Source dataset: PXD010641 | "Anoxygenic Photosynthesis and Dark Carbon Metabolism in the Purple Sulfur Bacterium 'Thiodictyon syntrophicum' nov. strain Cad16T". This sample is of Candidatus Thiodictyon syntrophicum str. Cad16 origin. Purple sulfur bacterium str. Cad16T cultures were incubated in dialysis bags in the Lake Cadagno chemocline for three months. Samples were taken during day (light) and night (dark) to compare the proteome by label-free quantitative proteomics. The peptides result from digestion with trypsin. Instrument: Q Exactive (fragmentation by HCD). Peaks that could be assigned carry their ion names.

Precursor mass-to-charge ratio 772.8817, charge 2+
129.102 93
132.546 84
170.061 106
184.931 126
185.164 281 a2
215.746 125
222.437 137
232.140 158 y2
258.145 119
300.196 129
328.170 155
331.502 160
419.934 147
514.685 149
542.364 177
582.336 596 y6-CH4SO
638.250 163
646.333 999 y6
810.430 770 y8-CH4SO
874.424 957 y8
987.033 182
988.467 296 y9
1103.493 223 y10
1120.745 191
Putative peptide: VLTQDNPMPAVM[Oxidation]GR, 90%
Modified residues: oxidation on M12
Chemical formula: C64H109N19O21S2
Error: +0.1 ppm
Backbone bonds with an ion: 5 of 13
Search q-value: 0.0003
Protein match: Glutamate synthase (THSYN_07090, A0A2K8U5A5)
Residues: 64-77
Organism: Candidatus Thiodictyon
Stretches of unproven order: V1-Q4, P7-M8, P9-M12, G13-R14